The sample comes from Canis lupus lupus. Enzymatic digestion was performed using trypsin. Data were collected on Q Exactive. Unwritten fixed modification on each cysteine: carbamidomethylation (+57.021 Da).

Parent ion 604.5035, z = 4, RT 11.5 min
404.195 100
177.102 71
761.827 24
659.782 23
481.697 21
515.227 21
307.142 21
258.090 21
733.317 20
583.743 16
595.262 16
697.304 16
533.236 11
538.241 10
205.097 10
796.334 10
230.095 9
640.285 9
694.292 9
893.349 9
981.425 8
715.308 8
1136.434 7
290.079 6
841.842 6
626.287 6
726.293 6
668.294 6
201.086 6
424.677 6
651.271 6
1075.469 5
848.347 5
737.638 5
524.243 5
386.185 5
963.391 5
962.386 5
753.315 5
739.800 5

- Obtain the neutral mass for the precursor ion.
  First m/z − 1.00728, then × 4: 2413.985 Da.

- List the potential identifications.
  1. GFN[Deamidated]GIHCQHNINECEAEPCK, probability 0.90

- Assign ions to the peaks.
  a2	177.10
int(EA)	201.09
b2	205.10
int(PC-CO)	230.10
int(PC)	258.09
int(EC)	290.08
y2	307.14
y3-H2O	386.19
y3	404.20
y4-H2O	515.23
y4	533.24
b10^2+	583.74
b11^2+	640.29
b12^2+	697.30
y6-H2O	715.31
y6	733.32
y18^3+	737.64
b13-NH3^2+	753.32
b13^2+	761.83
b14^2+	841.84
y7	893.35
y15^2+	963.39
y9	1136.43

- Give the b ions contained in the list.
  b2, b10, b11, b12, b13 and b14.

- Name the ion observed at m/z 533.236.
  That's y4 at m/z 533.236, in other words the last 4 residues (EPCK), charge 1+.